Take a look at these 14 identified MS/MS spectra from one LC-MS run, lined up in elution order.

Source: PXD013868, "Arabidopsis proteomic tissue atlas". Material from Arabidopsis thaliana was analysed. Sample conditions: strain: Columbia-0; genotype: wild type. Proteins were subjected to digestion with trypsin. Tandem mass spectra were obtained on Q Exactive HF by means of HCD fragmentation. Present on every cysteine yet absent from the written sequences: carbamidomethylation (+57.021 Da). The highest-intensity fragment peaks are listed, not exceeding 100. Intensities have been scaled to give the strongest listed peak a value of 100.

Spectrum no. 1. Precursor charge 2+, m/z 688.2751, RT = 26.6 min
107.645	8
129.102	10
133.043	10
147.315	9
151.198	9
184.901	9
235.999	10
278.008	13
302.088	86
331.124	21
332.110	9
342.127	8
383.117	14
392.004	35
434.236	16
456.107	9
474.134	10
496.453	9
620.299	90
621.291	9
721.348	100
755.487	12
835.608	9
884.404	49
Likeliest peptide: ESDCYTGETSAR
Match confidence: 90%
Intensity explained: 50%; Bonds covered: 5 of 11
Explained peaks:
imm(C(cam))	133.043
b3	332.110
y4	434.236
b4-H2O	474.134
y6	620.299
y7	721.348
y8	884.404

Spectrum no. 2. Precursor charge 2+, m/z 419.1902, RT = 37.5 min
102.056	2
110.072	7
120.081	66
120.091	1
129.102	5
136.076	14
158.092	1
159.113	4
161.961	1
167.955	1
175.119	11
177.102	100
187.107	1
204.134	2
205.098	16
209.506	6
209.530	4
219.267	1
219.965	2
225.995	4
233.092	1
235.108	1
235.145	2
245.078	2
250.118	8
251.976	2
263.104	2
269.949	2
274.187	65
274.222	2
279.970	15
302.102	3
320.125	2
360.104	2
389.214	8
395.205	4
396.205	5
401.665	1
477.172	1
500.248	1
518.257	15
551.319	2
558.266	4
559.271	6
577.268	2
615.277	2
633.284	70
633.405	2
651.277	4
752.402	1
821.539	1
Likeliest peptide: GFDEDVR
Match confidence: 99%
Intensity explained: 75%; Bonds covered: 5 of 6
Explained peaks:
imm(E)	102.056
imm(F)	120.081
y1-NH3	158.092
y1	175.119
a2	177.102
b2	205.098
FD-CO internal	235.108
DE internal	245.078
FD internal	263.104
y2	274.187
b3	320.125
DED internal	360.104
y3	389.214
y4-H2O	500.248
y4	518.257
y5-H2O	615.277
y5	633.284

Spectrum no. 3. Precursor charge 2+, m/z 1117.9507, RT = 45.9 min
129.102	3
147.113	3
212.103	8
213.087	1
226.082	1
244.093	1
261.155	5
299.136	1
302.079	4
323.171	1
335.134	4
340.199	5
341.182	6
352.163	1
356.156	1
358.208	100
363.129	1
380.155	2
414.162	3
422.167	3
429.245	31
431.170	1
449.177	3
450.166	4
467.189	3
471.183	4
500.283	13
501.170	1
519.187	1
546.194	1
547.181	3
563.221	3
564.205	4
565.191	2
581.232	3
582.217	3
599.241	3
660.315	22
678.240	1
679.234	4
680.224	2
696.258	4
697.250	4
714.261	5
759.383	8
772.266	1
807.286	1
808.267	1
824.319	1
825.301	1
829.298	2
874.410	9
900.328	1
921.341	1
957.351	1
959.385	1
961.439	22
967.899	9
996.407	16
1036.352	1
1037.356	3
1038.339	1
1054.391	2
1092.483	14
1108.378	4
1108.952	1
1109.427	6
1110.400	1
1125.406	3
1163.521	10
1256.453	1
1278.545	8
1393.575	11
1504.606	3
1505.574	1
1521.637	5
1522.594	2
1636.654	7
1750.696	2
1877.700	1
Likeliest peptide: ENGPSNDQDDAMSDVCAAPNK
Match confidence: 99%
Intensity explained: 81%; Bonds covered: 18 of 20
Explained peaks:
y1-H2O	129.102
y1	147.113
PN internal	212.103
b2-H2O	226.082
b2	244.093
y2	261.155
PSN internal	299.136
y3-H2O	340.199
y3-NH3	341.182
NGPS internal	356.156
y3	358.208
b4-H2O	380.155
PSND internal	414.162
y4	429.245
b5-H2O	467.189
y5	500.283
b6-H2O	581.232
b6-NH3	582.217
b6	599.241
y6	660.315
b7-H2O	696.258
b7-NH3	697.250
y7	759.383
b8-H2O	824.319
b8-NH3	825.301
y8	874.410
b9	957.351
y18-NH3++	959.385
y9	961.439
y18++	967.899
y19++	996.407
y10	1092.483
prec-H2O++	1108.952
b11-H2O	1125.406
y11	1163.521
b12-H2O	1256.453
y12	1278.545
y13	1393.575
y14-NH3	1504.606
y14	1521.637
y15	1636.654
y16	1750.696
b18	1877.700

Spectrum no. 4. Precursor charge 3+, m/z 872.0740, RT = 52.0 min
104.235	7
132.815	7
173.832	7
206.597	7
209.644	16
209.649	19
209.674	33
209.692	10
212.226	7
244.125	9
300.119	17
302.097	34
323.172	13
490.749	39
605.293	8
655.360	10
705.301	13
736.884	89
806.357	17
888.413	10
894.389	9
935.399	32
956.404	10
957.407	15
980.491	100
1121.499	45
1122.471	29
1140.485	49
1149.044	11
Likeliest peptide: STETTTAFPSKQDVSVETGEENEK
Match confidence: 90%
Intensity explained: 21%; Bonds covered: 6 of 23
Explained peaks:
b3-H2O	300.119
y6	705.301
y7	806.357
y16++	888.413
y8	935.399
y10	1121.499
y21++	1149.044

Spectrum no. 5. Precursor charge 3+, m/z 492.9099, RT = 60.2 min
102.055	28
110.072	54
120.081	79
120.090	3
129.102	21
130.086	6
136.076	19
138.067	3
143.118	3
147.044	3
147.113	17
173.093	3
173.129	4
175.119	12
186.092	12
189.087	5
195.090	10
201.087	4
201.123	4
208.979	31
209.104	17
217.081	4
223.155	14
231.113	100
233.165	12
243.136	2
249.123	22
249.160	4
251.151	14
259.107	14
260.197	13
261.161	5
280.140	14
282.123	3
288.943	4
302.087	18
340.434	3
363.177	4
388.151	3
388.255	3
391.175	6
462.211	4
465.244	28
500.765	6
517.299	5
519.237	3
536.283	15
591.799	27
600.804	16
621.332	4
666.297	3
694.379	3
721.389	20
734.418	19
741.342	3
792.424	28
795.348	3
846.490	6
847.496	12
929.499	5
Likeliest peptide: EFEAAHAGFEQLK
Match confidence: 99%
Intensity explained: 55%; Bonds covered: 10 of 12
Explained peaks:
a1	102.055
imm(H)	110.072
imm(F)	120.081
y1-H2O	129.102
y1-NH3	130.086
y1	147.113
EA-CO internal	173.093
EA internal	201.087
AH internal	209.104
a2	249.123
b2-H2O	259.107
y2	260.197
AAH internal	280.140
b3-H2O	388.151
y3	388.255
y8++	465.244
y9++	500.765
y4	517.299
y10++	536.283
y11-H2O++	591.799
y11++	600.804
y6	721.389
y7	792.424
b8-H2O	795.348

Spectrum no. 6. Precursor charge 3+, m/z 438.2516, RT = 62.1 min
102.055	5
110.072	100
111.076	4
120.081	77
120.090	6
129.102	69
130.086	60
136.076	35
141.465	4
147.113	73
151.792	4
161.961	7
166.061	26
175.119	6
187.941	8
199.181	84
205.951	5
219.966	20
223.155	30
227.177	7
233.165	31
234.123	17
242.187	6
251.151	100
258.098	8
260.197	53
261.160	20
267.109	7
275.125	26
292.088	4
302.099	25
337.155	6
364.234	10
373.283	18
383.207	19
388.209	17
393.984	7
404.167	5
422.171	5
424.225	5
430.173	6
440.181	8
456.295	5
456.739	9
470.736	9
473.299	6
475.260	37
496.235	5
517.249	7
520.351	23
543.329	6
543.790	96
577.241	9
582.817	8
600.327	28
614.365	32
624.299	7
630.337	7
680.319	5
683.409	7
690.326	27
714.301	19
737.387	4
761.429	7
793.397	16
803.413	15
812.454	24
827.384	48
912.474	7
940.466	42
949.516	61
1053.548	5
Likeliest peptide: ILHHEYFLLK
Match confidence: 99%
Intensity explained: 75%; Bonds covered: 9 of 9
Explained peaks:
imm(E)	102.055
imm(H)	110.072
imm(H) M+1	111.076
imm(F)	120.081
y1-H2O	129.102
y1-NH3	130.086
imm(Y)	136.076
y1	147.113
a2	199.181
b2	227.177
FL-CO internal	233.165
y2-H2O	242.187
b4++	251.151
y2	260.197
FL internal	261.160
HE internal	267.109
HH internal	275.125
b3	364.234
y3	373.283
LHH internal	388.209
HHE internal	404.167
EYF-H2O internal	422.171
YFL internal	424.225
HEY internal	430.173
EYF internal	440.181
b7++	470.736
y7++	475.260
LHHE internal	517.249
y4	520.351
y8++	543.790
HEYF internal	577.241
y9++	600.327
b5	630.337
y5	683.409
b6	793.397
y6	812.454
a7	912.474
b7	940.466
y7	949.516
b8	1053.548

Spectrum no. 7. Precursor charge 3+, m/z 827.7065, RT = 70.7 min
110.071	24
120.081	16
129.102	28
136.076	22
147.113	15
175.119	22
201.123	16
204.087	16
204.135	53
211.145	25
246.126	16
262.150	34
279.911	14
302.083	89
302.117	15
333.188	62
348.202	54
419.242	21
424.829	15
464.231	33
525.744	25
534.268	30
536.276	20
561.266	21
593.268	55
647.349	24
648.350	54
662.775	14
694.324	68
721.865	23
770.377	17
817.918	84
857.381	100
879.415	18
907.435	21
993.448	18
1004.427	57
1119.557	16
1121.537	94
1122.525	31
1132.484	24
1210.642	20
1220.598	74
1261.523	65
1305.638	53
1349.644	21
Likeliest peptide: EYRDTTLNGAVEQM[Oxidation]YTEMASR
Match confidence: 99%
Intensity explained: 50%; Bonds covered: 14 of 20
Explained peaks:
imm(Y)	136.076
y1	175.119
y2	262.150
y3	333.188
y4	464.231
b9++	525.744
b10++	561.266
y5	593.268
y6	694.324
y7	857.381
b7	879.415
b8	993.448
y8	1004.427
b10	1121.537
y9	1132.484
b11	1220.598
y10	1261.523
b12	1349.644

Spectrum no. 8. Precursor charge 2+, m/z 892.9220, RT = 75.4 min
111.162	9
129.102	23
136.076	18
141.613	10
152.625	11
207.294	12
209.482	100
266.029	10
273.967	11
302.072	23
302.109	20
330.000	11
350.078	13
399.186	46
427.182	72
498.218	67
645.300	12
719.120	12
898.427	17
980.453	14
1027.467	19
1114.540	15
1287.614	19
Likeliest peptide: [Gln->pyro-Glu]-QTDVAFLESEKDTYR
Match confidence: 90%
Intensity explained: 46%; Bonds covered: 4 of 14
Explained peaks:
imm(Y)	136.076
a4	399.186
b4	427.182
b5	498.218
y7	898.427
y8	1027.467
y10	1287.614

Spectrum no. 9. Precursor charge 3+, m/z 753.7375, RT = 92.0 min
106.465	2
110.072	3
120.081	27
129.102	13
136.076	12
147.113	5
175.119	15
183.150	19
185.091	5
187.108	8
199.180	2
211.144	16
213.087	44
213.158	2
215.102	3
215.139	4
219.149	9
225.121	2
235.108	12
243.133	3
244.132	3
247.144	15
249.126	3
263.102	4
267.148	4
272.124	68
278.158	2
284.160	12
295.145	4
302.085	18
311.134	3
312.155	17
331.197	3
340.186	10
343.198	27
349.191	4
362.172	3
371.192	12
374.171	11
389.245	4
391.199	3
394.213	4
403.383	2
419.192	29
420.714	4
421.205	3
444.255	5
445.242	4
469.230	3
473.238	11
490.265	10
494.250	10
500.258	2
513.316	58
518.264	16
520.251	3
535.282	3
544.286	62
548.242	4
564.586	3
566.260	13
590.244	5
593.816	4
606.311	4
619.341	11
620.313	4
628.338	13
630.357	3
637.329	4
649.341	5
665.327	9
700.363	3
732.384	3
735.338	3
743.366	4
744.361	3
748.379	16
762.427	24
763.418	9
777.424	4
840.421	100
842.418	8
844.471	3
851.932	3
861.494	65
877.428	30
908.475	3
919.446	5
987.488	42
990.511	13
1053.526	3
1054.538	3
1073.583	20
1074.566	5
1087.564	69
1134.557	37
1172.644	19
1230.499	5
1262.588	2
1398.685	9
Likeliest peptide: NAGVHGLLVPDVPLEETETLR
Match confidence: 99%
Intensity explained: 31%; Bonds covered: 11 of 20
Explained peaks:
imm(H)	110.072
y1	175.119
VPD internal	312.155
PLE internal	340.186
y3	389.245
PLEE internal	469.230
y9-H2O++	535.282
y9++	544.286
y10++	593.816
y5	619.341
b7	649.341
y6	748.379
b8	762.427
b9-NH3	844.471
b9	861.494
y7	877.428
y8	990.511
b11	1073.583
y9	1087.564
b12	1172.644

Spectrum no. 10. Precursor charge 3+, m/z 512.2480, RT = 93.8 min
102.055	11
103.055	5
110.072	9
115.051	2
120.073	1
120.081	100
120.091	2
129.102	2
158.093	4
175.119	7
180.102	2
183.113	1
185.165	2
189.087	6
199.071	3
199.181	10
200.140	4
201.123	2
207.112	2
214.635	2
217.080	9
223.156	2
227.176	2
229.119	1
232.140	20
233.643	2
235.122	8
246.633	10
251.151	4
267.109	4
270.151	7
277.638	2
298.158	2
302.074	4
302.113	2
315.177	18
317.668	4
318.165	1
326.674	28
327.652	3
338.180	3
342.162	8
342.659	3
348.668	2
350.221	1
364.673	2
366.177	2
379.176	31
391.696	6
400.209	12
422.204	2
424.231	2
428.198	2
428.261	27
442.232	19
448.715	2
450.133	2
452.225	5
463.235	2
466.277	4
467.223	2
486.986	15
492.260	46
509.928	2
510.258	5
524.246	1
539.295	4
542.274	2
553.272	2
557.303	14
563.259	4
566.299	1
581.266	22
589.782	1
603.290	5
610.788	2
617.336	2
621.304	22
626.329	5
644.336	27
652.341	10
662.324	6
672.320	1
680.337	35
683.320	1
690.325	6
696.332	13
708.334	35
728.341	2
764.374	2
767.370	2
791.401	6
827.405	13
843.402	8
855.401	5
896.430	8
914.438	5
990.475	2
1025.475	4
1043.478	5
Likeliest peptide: GGSLHEVFSELM[Oxidation]GR
Match confidence: 99%
Intensity explained: 72%; Bonds covered: 11 of 13
Explained peaks:
imm(E)	102.055
imm(H)	110.072
b2	115.051
imm(F)	120.081
y1-NH3	158.093
y1	175.119
SL-H2O internal	183.113
SE-CO internal	189.087
SE-H2O internal	199.071
SL internal	201.123
y4-CH4SO++	214.635
SE internal	217.080
LH-CO internal	223.156
EV internal	229.119
y2	232.140
y4++	246.633
LH internal	251.151
HE internal	267.109
y3-CH4SO	315.177
SLH internal	338.180
HEV internal	366.177
y3	379.176
a5	424.231
y4-CH4SO	428.261
b9-H2O++	448.715
b5	452.225
SLHE internal	467.223
y4	492.260
a6	553.272
y5-CH4SO	557.303
b6-H2O	563.259
b6	581.266
y5-H2O	603.290
y10++	610.788
y5	621.304
y6-CH4SO	644.336
a7	652.341
b7-H2O	662.324
b7	680.337
y6-H2O	690.325
y6	708.334
y7-CH4SO	791.401
b8	827.405
y7	855.401
b9-H2O	896.430
b9	914.438
b10-H2O	1025.475
b10	1043.478

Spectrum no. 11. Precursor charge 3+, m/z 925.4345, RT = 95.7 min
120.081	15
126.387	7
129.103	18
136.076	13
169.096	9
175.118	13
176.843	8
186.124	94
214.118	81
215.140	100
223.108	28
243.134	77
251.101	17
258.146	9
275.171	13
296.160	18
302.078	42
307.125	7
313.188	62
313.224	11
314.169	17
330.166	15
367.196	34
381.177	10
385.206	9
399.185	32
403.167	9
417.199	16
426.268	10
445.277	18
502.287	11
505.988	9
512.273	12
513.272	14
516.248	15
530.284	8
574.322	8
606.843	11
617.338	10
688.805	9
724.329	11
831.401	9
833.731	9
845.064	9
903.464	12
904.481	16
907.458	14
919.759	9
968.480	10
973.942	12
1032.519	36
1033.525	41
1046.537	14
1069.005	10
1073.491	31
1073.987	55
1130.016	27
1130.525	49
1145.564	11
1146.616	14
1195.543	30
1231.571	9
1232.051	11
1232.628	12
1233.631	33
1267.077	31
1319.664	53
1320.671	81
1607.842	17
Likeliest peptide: EIAAMLAQFSHESGSFCYKEEIAR
Match confidence: 90%
Intensity explained: 37%; Bonds covered: 7 of 23
Explained peaks:
imm(F)	120.081
imm(Y)	136.076
y1	175.118
a2	215.140
b2	243.134
b3-H2O	296.160
LAQ internal	313.188
b3	314.169
b4-H2O	367.196
b4	385.206
b5	516.248
prec-NH3+++	919.759
y16++	973.942
y18++	1073.491
y18++ M+1	1073.987
y19++	1130.016
y19++ M+1	1130.525
y20++	1195.543
Probable second peptide in the scan: IESSISSLETDLEGIQK, 2+, precursor 924.98. Ions: y2 275.171, b3 330.166, b4 417.199, y4 445.277, y9 1032.519, y11 1232.628, y12 1319.664

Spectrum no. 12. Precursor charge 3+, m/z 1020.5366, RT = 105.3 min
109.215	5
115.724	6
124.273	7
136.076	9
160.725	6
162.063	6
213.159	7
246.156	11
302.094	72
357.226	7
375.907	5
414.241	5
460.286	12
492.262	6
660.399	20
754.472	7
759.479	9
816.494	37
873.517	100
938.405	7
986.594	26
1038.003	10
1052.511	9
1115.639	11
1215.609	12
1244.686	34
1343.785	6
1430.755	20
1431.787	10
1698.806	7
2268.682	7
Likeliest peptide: LSRPSPEDLGYVDSISVEEIGGVTVTIAR
Match confidence: 90%
Intensity explained: 59%; Bonds covered: 11 of 28; Protein: T-complex protein 1 subunit theta (CCT8, Q94K05); Organism: Arabidopsis thaliana
Explained peaks:
imm(Y)	136.076
y2	246.156
b3	357.226
y4	460.286
y6	660.399
y7	759.479
y8	816.494
y9	873.517
y10	986.594
y11	1115.639
b11	1215.609
y12	1244.686
b16-H2O	1698.806

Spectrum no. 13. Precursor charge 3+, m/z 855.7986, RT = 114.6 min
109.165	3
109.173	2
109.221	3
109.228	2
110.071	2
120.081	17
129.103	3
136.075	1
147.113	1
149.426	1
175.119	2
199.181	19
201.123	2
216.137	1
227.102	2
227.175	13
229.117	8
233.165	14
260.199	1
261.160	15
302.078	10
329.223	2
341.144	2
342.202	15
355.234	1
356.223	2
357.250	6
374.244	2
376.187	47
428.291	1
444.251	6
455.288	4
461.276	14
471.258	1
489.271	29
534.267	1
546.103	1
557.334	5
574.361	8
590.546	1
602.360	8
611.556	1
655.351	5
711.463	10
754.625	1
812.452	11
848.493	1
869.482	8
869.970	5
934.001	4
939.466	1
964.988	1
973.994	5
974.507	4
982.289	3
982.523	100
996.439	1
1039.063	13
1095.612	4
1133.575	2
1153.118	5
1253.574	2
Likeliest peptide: FLDLLPENPSGGLVTWDGRLPLR
Match confidence: 90%
Intensity explained: 80%; Bonds covered: 9 of 22
Explained peaks:
imm(F)	120.081
y1	175.119
LL-CO internal	199.181
VT internal	201.123
PE internal	227.102
LL internal	227.175
LD internal	229.117
a2	233.165
b2	261.160
PEN internal	341.144
LDL internal	342.202
b3	376.187
LDLL internal	455.288
a4	461.276
b4-H2O	471.258
b4	489.271
a5	574.361
b5	602.360
y6	711.463
y15++	812.452
y16++	869.482
y17++	934.001
y18++	982.523
y19++	1039.063
y20++	1095.612
y21++	1153.118

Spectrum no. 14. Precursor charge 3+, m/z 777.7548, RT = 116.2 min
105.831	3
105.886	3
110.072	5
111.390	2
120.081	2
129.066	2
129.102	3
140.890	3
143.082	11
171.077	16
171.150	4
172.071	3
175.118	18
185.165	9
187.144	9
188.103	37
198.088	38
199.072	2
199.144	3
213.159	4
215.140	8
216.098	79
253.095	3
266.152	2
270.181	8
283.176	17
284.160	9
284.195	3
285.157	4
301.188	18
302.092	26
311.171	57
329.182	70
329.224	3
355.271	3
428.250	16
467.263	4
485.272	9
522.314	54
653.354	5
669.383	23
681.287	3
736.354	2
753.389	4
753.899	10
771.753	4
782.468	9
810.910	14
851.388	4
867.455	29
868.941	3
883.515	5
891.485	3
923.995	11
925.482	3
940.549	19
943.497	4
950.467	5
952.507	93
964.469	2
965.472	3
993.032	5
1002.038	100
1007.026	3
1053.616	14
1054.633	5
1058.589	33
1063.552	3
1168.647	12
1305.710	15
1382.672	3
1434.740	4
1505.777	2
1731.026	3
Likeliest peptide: NTIVGILDAEHDLGTLFPIHR
Match confidence: 99%
Intensity explained: 81%; Bonds covered: 16 of 20
Explained peaks:
imm(H)	110.072
imm(F)	120.081
y1	175.118
IV-CO internal	185.165
TI-CO internal	187.144
a2	188.103
b2-H2O	198.088
b2-NH3	199.072
IV internal	213.159
TI internal	215.140
b2	216.098
HD internal	253.095
IVG internal	270.181
GIL internal	284.195
a3	301.188
b3-H2O	311.171
b3	329.182
b4	428.250
b5-H2O	467.263
b5	485.272
y4	522.314
y11++	653.354
y5	669.383
prec-H2O+++	771.753
y6	782.468
y14++	810.910
y15++	867.455
y7	883.515
y16++	923.995
y17-H2O++	943.497
y17++	952.507
y18-H2O++	993.032
y18++	1002.038
y9	1053.616
y19++	1058.589
y10	1168.647
y11	1305.710
y12	1434.740
y13	1505.777